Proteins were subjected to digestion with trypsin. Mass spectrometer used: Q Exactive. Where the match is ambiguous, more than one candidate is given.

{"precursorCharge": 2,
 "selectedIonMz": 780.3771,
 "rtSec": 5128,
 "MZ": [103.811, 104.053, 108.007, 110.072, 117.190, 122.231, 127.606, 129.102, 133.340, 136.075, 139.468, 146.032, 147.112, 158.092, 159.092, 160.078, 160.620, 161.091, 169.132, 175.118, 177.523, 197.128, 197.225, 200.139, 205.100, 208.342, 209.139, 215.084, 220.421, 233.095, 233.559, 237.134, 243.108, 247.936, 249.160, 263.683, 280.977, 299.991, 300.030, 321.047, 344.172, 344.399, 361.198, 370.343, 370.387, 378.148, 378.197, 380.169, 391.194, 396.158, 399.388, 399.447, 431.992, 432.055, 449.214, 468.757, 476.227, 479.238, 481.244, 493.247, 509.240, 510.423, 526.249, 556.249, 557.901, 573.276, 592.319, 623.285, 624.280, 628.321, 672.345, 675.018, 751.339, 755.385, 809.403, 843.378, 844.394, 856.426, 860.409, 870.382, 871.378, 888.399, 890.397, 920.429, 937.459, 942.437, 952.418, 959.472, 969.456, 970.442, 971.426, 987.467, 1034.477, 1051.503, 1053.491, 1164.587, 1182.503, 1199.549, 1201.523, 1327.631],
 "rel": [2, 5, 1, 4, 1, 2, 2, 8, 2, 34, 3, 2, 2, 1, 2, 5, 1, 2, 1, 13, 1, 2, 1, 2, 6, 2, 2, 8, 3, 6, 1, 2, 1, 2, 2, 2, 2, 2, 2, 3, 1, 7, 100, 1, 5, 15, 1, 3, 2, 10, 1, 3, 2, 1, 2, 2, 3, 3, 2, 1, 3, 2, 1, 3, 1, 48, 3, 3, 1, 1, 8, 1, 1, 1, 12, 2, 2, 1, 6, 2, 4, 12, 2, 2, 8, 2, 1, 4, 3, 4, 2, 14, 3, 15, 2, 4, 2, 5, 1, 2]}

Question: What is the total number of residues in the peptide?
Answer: The peptide has 12 residues.

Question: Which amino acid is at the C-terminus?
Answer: Arginine, symbol R.

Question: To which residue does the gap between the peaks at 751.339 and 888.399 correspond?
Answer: The gap amounts to 137.060; the matching residue is histidine (H) at residue mass 137.059.

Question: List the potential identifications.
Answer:
1. MTYLNQHVPDWR	0.99

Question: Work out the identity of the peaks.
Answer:
| m/z | ion |
|---|---|
| 361.20 | y2 |
| 573.28 | y4 |
| 136.08 | imm(Y) |
| 1051.50 | y8 |
| 378.15 | b3-H2O |
| 987.47 | b8 |
| 175.12 | y1 |
| 888.40 | b7 |
| 809.40 | y6 |
| 396.16 | b3 |
| 672.35 | y5 |
| 215.08 | b2-H2O |
| 937.46 | y7 |
| 860.41 | a7 |
| 205.10 | a2 |
| 233.10 | b2 |
| 1199.55 | b10 |
| 104.05 | imm(M) |
| 110.07 | imm(H) |
| 959.47 | a8 |
| 1164.59 | y9 |
| 970.44 | b8-NH3 |
| 871.38 | b7-NH3 |
| 556.25 | y4-NH3 |
| 969.46 | b8-H2O |
| 1034.48 | y8-NH3 |
| 509.24 | b4 |
| 476.23 | y3 |
| 479.24 | internal NQHV |
| 623.29 | b5 |
| 380.17 | internal NQH |
| 391.19 | internal YLN |
| 920.43 | y7-NH3 |
| 870.38 | b7-H2O |
| 481.24 | a4 |
| 159.09 | imm(W) |
| 237.13 | internal HV |
| 209.14 | internal HV-CO |
| 449.21 | internal HVPD |
| 197.13 | internal VP |
| 158.09 | y1-NH3 |
| 344.17 | y2-NH3 |
| 169.13 | internal VP-CO |
| 493.25 | internal LNQH |
| 526.25 | y8++ |
| 243.11 | internal NQ |
| 751.34 | b6 |